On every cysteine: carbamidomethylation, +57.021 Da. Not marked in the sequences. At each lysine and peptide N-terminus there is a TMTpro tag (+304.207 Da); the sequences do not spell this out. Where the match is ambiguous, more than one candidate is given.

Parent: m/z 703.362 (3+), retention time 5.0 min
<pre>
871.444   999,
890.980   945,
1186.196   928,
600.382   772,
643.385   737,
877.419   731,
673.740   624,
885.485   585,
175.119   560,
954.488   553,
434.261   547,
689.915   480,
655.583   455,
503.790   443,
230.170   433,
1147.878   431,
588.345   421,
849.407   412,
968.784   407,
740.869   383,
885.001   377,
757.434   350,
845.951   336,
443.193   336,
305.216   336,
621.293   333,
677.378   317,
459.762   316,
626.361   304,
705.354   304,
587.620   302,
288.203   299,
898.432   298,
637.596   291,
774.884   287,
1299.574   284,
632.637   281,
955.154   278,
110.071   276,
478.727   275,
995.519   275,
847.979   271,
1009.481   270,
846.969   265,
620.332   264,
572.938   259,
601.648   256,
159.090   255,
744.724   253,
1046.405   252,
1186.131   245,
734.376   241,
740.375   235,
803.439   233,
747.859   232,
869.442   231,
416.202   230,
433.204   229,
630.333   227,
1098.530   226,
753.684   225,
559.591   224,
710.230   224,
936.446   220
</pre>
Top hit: EWNDSTSVQNPTR[Deamidated]LR (prob. 90%)
Mods: citrullination on R13
Molecular formula: C83[13C]7H143N25[15N]2O31
Explained intensity: 22%
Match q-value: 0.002
Protein match: Deoxynucleoside triphosphate triphosphohydrolase SAMHD1 (SAMHD1, Q9Y3Z3)
Protein positions: 597-611
Measured neutral mass: 2107.064 Da
Order taken from the database: T6-V8, P11-R13
Labelled peaks:
<pre>
871.444   999 <n/a>,
890.980   945 <n/a>,
1186.196   928 <n/a>,
600.382   772 <n/a>,
643.385   737 <y5>,
877.419   731 <n/a>,
673.740   624 <n/a>,
885.485   585 <y7>,
175.119   560 <y1>,
954.488   553 <n/a>,
434.261   547 <b1>,
689.915   480 <n/a>,
655.583   455 <n/a>,
503.790   443 <n/a>,
230.170   433 <n/a>,
1147.878   431 <n/a>,
588.345   421 <n/a>,
849.407   412 <b4>,
968.784   407 <n/a>,
740.869   383 <n/a>,
885.001   377 <n/a>,
757.434   350 <y6>,
845.951   336 <n/a>,
443.193   336 <n/a>,
305.216   336 <cleaved tag>,
621.293   333 <n/a>,
677.378   317 <n/a>,
459.762   316 <n/a>,
626.361   304 <y5-NH3>,
705.354   304 <n/a>,
587.620   302 <n/a>,
288.203   299 <y2>,
898.432   298 <n/a>,
637.596   291 <n/a>,
774.884   287 <n/a>,
1299.574   284 <n/a>,
632.637   281 <n/a>,
955.154   278 <n/a>,
110.071   276 <n/a>,
478.727   275 <n/a>,
995.519   275 <n/a>,
847.979   271 <n/a>,
1009.481   270 <n/a>,
846.969   265 <n/a>,
620.332   264 <b2>,
572.938   259 <n/a>,
601.648   256 <n/a>,
159.090   255 <imm(W)>,
744.724   253 <n/a>,
1046.405   252 <n/a>,
1186.131   245 <n/a>,
734.376   241 <b3>,
740.375   235 <n/a>,
803.439   233 <n/a>,
747.859   232 <n/a>,
869.442   231 <n/a>,
416.202   230 <n/a>,
433.204   229 <n/a>,
630.333   227 <y11++>,
1098.530   226 <n/a>,
753.684   225 <n/a>,
559.591   224 <n/a>,
710.230   224 <n/a>,
936.446   220 <b5>
</pre>

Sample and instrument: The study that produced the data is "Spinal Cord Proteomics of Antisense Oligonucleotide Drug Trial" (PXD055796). The origin of the sample is Homo sapiens. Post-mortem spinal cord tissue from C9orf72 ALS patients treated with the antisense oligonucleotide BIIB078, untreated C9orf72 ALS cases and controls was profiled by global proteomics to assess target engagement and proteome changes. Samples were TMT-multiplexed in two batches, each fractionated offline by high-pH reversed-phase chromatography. Conditions of this sample: run type: fraction series; material: spinal cord tissue; extract: high-pH reversed-phase peptide fraction; fraction: 54. Cleaved with trypsin. The instrument in this experiment was Orbitrap Astral; ions were fragmented by HCD.